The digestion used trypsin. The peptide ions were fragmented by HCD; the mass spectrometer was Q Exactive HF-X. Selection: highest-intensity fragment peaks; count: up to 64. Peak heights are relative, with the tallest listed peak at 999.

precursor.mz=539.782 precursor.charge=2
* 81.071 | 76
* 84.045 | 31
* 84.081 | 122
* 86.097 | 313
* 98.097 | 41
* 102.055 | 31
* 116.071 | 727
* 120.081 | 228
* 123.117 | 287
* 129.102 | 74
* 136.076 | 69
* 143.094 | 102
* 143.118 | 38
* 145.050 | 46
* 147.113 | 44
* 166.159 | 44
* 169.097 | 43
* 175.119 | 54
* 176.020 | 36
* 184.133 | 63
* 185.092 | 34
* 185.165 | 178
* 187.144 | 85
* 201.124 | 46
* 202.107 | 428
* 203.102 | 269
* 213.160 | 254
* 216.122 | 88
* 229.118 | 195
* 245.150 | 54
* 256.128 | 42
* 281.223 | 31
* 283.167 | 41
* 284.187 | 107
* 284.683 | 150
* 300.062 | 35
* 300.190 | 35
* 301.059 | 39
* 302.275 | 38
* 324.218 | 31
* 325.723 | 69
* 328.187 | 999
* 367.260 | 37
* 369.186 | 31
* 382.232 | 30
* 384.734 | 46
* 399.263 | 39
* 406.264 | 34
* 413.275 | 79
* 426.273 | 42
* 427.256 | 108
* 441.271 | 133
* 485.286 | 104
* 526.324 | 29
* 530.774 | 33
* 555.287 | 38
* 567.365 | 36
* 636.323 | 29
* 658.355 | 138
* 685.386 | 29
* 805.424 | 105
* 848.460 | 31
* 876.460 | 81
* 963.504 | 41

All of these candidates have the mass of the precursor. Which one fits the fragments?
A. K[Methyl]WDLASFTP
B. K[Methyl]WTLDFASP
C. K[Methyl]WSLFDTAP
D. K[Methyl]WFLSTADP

Answer: B
Ion types: b and y; matched: 2 for A, 5 for B, 2 for C and 3 for D.

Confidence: high
Fragment assignments: y1 +P 116.071, y2 +S 203.102, b5 658.355, b6 +F 805.424, b7 +A 876.460, y2-H2O 185.092, y3-H2O 256.128, a7 848.460, precursor-H2O++ 530.774, immonium L/I 86.097, immonium F 120.081